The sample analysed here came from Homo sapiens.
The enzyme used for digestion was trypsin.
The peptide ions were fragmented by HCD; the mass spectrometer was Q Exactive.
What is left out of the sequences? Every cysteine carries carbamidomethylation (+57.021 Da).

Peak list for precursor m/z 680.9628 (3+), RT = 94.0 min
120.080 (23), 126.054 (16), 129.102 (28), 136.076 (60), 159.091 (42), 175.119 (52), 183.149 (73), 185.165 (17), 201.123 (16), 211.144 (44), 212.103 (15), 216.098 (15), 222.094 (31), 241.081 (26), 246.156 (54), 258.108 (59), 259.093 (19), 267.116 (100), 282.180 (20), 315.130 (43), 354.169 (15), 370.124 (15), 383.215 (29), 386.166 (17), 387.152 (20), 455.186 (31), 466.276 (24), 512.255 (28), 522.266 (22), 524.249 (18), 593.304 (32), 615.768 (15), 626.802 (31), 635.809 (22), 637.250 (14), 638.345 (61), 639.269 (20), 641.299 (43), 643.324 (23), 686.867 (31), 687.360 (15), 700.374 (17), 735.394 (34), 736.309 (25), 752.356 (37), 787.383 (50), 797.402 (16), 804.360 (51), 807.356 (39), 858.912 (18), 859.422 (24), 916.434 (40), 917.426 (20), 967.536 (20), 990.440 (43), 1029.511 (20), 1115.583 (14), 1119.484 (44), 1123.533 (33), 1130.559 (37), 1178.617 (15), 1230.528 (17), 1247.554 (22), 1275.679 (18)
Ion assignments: 175.119: y1, 246.156: y2, 383.215: y3, 512.255: y4, 641.299: y5, 804.360: y6, 990.440: y7, 1119.484: y8, 1247.554: y9, 1230.528: y9-NH3, 615.768: y9-NH3++, 267.116: a2, 387.152: int QEE, 136.076: Y immonium, 159.091: W immonium
Candidates, best first: {"MYQEEIQEWYEEHAR": "high"}
PTMs: none; Chemical formula: C90H125N23O30S; Intensity explained: 32%; Protein: Two pore channel protein 1 (TPCN1, Q9ULQ1); Protein positions: 772-786; Organism: Homo sapiens; Order not shown by the fragments: M1-I6